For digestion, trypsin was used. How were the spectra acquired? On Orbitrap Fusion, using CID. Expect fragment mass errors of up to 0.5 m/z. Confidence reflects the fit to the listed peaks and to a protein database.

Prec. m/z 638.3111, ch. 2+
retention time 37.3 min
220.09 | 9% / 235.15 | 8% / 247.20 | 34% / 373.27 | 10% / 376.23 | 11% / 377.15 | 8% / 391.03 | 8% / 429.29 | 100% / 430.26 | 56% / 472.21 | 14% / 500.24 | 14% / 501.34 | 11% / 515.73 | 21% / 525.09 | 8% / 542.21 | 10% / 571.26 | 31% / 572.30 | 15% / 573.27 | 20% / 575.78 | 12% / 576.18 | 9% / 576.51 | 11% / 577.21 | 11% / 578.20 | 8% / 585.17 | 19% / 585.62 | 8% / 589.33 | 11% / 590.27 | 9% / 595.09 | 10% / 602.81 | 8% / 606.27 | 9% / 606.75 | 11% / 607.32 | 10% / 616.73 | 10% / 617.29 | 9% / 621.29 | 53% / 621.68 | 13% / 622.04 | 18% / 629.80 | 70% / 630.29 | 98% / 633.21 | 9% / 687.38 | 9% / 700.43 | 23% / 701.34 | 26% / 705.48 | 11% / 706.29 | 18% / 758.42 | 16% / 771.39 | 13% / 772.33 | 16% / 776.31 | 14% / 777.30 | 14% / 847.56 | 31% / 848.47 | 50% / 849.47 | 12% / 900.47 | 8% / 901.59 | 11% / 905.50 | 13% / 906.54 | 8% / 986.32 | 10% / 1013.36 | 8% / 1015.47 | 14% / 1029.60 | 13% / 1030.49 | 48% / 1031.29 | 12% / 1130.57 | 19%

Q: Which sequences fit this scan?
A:
1) FVEEAEAAGPQK, 99%

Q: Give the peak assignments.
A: 247.20: b2, 376.23: b3, 429.29: y4, 500.24: y5, 571.26: y6, 572.30: y6 isotope, 576.18: b5, 630.29: p-NH3++, 687.38: b6-H2O, 700.43: y7, 705.48: b6, 758.42: b7-H2O, 771.39: y8, 776.31: b7, 847.56: b8, 900.47: y9, 1029.60: y10